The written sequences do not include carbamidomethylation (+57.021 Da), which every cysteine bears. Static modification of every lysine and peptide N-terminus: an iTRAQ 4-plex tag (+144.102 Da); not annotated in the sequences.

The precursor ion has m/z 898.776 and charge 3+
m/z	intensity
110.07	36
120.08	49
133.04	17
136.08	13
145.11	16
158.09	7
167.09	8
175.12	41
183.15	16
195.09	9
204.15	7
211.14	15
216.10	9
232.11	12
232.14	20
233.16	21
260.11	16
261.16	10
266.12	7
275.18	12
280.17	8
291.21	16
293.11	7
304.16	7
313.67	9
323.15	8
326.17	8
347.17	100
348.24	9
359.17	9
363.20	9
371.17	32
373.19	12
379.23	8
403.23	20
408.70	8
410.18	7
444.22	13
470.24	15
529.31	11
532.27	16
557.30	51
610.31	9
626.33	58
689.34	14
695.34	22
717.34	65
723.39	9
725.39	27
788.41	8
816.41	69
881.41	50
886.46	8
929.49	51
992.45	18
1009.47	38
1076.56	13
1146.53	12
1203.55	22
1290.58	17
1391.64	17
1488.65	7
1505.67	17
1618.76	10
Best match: SDPLCVLFLNTSGHQWYEVER [0.99]
Modifications: only the fixed ones
Calculated monoisotopic mass: 2693.3030 Da
Matched intensity: 85%
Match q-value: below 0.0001
Protein match: Copine-3 (Cpne3, Q8BT60)
Residues: 27-47
Protein's organism: Mus musculus
Fragment matches: b2 347.17, b6 816.41, b5 717.34, b7 929.49, b4 557.30, y6 881.41, imm(F) 120.08, y1 175.12, y7 1009.47, imm(H) 110.07, int PLC 371.17, y5 695.34, y9 1203.55, int LF-CO 233.16, y3 403.23, b1 232.14, y7-NH3 992.45, y11 1391.64, imm(C(cam)) 133.04, y10 1290.58, y12 1505.67, intact tag 145.11, y4 532.27, int CV 260.11, int PL-CO 183.15, int PLCV 470.24, int PL 211.14, a5 689.34, imm(Y) 136.08, b3 444.22, b8 1076.56, int CV-CO 232.11, y8 1146.53, int LCV 373.19, a4 529.31, y13 1618.76, int LF 261.16, int GH 195.09, int NT 216.10, a6 788.41, int DPL 326.17, int GHQ 323.15, int GH-CO 167.09, y2 304.16, y1-NH3 158.09, y12-NH3 1488.65, a1 204.15, int YE 293.11, int HQ 266.12, int SGHQ 410.18

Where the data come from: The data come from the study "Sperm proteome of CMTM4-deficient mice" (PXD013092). The sample was sourced from Mus musculus. The sample: material: sperm; itraq mix: Cmtm4 knockout and wild type. The protease used was trypsin. Note that the instrument was Q Exactive.